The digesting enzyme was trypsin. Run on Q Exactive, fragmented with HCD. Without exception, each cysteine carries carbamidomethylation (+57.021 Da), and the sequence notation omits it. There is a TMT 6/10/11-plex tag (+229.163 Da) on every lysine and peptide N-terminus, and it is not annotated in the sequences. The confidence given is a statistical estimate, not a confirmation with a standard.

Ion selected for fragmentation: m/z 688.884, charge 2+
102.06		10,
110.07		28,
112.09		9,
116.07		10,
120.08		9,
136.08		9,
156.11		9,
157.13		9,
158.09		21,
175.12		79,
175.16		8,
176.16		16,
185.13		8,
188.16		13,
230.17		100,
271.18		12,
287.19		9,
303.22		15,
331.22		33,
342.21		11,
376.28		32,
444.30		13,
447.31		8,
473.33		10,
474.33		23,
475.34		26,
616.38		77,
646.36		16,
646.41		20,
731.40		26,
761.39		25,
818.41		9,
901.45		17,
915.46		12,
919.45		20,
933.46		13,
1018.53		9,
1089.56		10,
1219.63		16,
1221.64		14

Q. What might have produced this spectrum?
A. TLSDDGTVALR [firm, 99%]

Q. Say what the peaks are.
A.
230.17: intact tag
175.12: y1
616.38: y6
331.22: b1
731.40: y7
761.39: b5
158.09: y1-NH3
919.45: b7
901.45: b7-H2O
646.36: b4
303.22: a1
444.30: b2
933.46: y9
915.46: y9-H2O
271.18: y2-NH3
342.21: y3-NH3
1089.56: b9
112.09: immonium R-NH3
818.41: b6
157.13: AL-CO internal
1018.53: b8
185.13: AL internal

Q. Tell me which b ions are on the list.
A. b1, b2, b4, b5, b6, b7, b8 and b9.

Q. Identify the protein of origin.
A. Prolyl endopeptidase (Prep, Q9QUR6), residues 118 to 128.

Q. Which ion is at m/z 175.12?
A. The identity of the m/z 175.12 peak is y1: the last residue (R), charge 1+.